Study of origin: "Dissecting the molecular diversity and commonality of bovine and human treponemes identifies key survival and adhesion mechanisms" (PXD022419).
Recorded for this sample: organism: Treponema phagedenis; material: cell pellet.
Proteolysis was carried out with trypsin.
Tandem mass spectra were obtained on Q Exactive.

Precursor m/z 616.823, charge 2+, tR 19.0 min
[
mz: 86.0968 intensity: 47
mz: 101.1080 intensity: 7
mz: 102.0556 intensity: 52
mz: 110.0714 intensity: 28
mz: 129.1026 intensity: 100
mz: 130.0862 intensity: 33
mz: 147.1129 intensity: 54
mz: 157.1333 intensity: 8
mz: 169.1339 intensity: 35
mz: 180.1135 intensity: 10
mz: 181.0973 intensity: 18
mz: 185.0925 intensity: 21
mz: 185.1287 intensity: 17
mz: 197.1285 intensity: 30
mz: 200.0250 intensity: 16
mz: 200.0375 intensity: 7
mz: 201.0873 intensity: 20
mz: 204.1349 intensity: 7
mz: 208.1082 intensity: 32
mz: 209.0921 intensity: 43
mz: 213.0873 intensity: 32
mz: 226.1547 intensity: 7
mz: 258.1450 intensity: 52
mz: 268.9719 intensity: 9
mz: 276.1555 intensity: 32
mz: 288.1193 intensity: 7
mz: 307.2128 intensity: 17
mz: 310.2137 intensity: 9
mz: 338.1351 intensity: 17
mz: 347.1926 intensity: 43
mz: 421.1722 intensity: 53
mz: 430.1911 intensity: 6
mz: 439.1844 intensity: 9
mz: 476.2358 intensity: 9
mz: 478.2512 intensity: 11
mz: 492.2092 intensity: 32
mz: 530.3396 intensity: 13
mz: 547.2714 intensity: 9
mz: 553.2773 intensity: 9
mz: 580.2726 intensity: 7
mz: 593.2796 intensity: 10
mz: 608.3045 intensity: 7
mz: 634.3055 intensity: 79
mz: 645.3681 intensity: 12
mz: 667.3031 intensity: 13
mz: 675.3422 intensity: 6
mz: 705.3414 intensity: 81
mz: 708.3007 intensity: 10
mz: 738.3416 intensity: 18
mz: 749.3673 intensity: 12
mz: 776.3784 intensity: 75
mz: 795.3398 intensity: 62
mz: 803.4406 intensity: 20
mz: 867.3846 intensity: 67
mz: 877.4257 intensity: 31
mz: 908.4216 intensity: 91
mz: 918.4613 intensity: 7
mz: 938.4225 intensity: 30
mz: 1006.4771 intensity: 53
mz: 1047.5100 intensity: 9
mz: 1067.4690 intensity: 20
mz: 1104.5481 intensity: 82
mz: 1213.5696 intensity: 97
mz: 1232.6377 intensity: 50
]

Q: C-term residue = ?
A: Lysine (K)

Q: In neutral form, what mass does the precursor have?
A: 1231.631 Da, from (m/z − 1.00728) × 2.

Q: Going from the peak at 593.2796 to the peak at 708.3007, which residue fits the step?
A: Peak-to-peak difference 115.0211; matches aspartate (D), residue mass 115.0269.

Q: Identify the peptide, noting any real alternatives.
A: KPVISDDTTEK (confidence 99%)

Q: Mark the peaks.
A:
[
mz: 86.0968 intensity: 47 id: imm L/I
mz: 101.1080 intensity: 7 id: a1
mz: 102.0556 intensity: 52 id: imm E
mz: 110.0714 intensity: 28 id: unassigned
mz: 129.1026 intensity: 100 id: y1-H2O
mz: 130.0862 intensity: 33 id: y1-NH3
mz: 147.1129 intensity: 54 id: y1
mz: 157.1333 intensity: 8 id: unassigned
mz: 169.1339 intensity: 35 id: unassigned
mz: 180.1135 intensity: 10 id: unassigned
mz: 181.0973 intensity: 18 id: unassigned
mz: 185.0925 intensity: 21 id: unassigned
mz: 185.1287 intensity: 17 id: unassigned
mz: 197.1285 intensity: 30 id: unassigned
mz: 200.0250 intensity: 16 id: unassigned
mz: 200.0375 intensity: 7 id: unassigned
mz: 201.0873 intensity: 20 id: unassigned
mz: 204.1349 intensity: 7 id: unassigned
mz: 208.1082 intensity: 32 id: unassigned
mz: 209.0921 intensity: 43 id: unassigned
mz: 213.0873 intensity: 32 id: unassigned
mz: 226.1547 intensity: 7 id: b2
mz: 258.1450 intensity: 52 id: y2-H2O
mz: 268.9719 intensity: 9 id: unassigned
mz: 276.1555 intensity: 32 id: y2
mz: 288.1193 intensity: 7 id: unassigned
mz: 307.2128 intensity: 17 id: b3-H2O
mz: 310.2137 intensity: 9 id: int PVI
mz: 338.1351 intensity: 17 id: unassigned
mz: 347.1926 intensity: 43 id: unassigned
mz: 421.1722 intensity: 53 id: unassigned
mz: 430.1911 intensity: 6 id: unassigned
mz: 439.1844 intensity: 9 id: unassigned
mz: 476.2358 intensity: 9 id: unassigned
mz: 478.2512 intensity: 11 id: y4
mz: 492.2092 intensity: 32 id: unassigned
mz: 530.3396 intensity: 13 id: unassigned
mz: 547.2714 intensity: 9 id: unassigned
mz: 553.2773 intensity: 9 id: unassigned
mz: 580.2726 intensity: 7 id: unassigned
mz: 593.2796 intensity: 10 id: y5
mz: 608.3045 intensity: 7 id: precursor-NH3(2+)
mz: 634.3055 intensity: 79 id: unassigned
mz: 645.3681 intensity: 12 id: unassigned
mz: 667.3031 intensity: 13 id: unassigned
mz: 675.3422 intensity: 6 id: unassigned
mz: 705.3414 intensity: 81 id: unassigned
mz: 708.3007 intensity: 10 id: y6
mz: 738.3416 intensity: 18 id: unassigned
mz: 749.3673 intensity: 12 id: unassigned
mz: 776.3784 intensity: 75 id: unassigned
mz: 795.3398 intensity: 62 id: y7
mz: 803.4406 intensity: 20 id: unassigned
mz: 867.3846 intensity: 67 id: unassigned
mz: 877.4257 intensity: 31 id: unassigned
mz: 908.4216 intensity: 91 id: y8
mz: 918.4613 intensity: 7 id: unassigned
mz: 938.4225 intensity: 30 id: unassigned
mz: 1006.4771 intensity: 53 id: unassigned
mz: 1047.5100 intensity: 9 id: unassigned
mz: 1067.4690 intensity: 20 id: unassigned
mz: 1104.5481 intensity: 82 id: y10
mz: 1213.5696 intensity: 97 id: unassigned
mz: 1232.6377 intensity: 50 id: precursor
]
Apparently also in the isolation window: QPETAASAEAEK/2 at m/z 616.30, with y3 = 347.1926 | y4 = 476.2358 | y5 = 547.2714 | y6 = 634.3055 | y7 = 705.3414 | y8 = 776.3784 | y9 = 877.4257